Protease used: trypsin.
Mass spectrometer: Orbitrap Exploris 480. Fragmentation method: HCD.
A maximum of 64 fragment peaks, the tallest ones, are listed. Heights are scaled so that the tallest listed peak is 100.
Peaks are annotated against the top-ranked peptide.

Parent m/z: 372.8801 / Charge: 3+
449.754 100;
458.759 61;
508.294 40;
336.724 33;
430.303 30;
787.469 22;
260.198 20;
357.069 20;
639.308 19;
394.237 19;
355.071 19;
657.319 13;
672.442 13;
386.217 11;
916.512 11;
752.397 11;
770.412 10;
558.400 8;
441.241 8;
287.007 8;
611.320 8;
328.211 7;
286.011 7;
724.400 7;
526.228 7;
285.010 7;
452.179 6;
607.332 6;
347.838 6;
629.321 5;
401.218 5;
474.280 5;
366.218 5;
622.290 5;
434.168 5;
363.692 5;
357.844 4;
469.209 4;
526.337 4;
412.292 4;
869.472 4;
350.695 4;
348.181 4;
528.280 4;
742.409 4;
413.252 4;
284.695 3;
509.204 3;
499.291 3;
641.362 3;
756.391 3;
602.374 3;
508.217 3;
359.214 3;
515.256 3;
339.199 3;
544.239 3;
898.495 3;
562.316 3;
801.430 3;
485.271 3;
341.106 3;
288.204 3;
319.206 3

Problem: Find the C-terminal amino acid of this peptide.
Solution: Lysine (K)

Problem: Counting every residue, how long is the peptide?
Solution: Peptide length = 10 residues.

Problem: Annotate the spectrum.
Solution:
m/z 260.198: y2
m/z 328.211: y6-NH3^2
m/z 336.724: y6^2
m/z 339.199: y9^3
m/z 394.237: y7^2
m/z 412.292: y4-H2O
m/z 413.252: internal NKGL
m/z 430.303: y4
m/z 449.754: y8-H2O^2
m/z 458.759: y8^2
m/z 499.291: y9-H2O^2
m/z 508.294: y9^2
m/z 558.400: y5
m/z 672.442: y6
m/z 787.469: y7
m/z 898.495: y8-H2O
m/z 916.512: y8

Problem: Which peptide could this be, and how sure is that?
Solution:
* TVEDNKGLIK (confident, 99%)